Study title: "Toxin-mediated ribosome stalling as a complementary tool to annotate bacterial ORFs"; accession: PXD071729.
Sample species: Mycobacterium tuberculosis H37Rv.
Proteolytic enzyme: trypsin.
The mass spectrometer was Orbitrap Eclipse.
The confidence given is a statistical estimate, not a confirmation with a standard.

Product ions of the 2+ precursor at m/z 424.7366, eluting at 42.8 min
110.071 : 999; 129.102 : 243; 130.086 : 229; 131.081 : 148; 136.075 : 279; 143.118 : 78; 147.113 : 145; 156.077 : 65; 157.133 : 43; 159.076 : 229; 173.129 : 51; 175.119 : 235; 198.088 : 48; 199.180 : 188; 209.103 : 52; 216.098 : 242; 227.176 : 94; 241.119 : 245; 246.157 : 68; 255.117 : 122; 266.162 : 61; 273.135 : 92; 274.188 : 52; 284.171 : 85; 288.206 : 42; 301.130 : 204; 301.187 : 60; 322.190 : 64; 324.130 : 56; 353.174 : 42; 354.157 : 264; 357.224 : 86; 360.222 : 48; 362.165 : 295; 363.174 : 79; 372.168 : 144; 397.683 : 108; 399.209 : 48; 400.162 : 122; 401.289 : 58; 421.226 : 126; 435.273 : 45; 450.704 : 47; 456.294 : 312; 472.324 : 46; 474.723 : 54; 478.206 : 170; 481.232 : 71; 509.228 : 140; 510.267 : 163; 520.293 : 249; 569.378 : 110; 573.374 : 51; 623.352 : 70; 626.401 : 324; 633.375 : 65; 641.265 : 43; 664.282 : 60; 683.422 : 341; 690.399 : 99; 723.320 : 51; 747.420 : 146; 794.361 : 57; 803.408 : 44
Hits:
- TGGLVM[Oxidation]VR (99%)
Modifications: oxidation on M6 | Formula: C35H65N11O11S | Theoretical neutral mass: 847.4586 Da | Error: +0.1 ppm | Cleavages seen: 7 of 7 | Observed mass: 847.459 Da | Residues the ladder does not order: none
Marked peaks: 131.081 is a2, 159.076 is b2, 175.119 is y1, 198.088 is b3-H2O, 216.098 is b3, 274.188 is y2, 357.224 is y3-CH4SO, 421.226 is y3, 456.294 is y4-CH4SO, 520.293 is y4, 569.378 is y5-CH4SO, 626.401 is y6-CH4SO, 633.375 is y5, 683.422 is y7-CH4SO, 690.399 is y6, 747.420 is y7
Probably co-isolated: HYAHVDAPGHADYIK (4+), giving 147.113 is y1, 301.130 is b2, 372.168 is b3, 509.228 is b4, 723.320 is b6, 794.361 is b7, 803.408 is y7